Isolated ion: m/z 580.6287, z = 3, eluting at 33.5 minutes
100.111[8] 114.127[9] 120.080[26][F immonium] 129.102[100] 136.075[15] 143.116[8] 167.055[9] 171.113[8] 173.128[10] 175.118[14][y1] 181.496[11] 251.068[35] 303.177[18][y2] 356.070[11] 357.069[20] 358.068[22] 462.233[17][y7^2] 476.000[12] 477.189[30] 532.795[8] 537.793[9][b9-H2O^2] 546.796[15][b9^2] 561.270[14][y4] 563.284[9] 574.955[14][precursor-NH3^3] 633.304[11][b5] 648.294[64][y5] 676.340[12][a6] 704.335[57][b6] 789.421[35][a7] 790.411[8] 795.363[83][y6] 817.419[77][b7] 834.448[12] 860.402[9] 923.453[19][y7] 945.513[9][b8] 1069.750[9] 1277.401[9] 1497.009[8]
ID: AFREEAIKFSEEQR, secure, 99%
Molecular formula: C76H118N22O25
Precursor error: +0.2 ppm
Cleavages seen: 8 of 13
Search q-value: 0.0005
From protein: X-ray repair cross-complementing protein 5 (XRCC5, P13010)
Species: Homo sapiens
Observed mass: 1738.864 Da

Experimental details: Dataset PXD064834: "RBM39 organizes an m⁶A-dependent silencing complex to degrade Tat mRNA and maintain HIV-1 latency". Taxonomy: Homo sapiens. The sample: strain: J-Lat 10.6 (latently HIV-1-infected Jurkat); material: cell lysate; extract: RNA pull-down eluate. The sample was digested using trypsin. Recorded with HCD fragmentation (instrument: Orbitrap Fusion Lumos).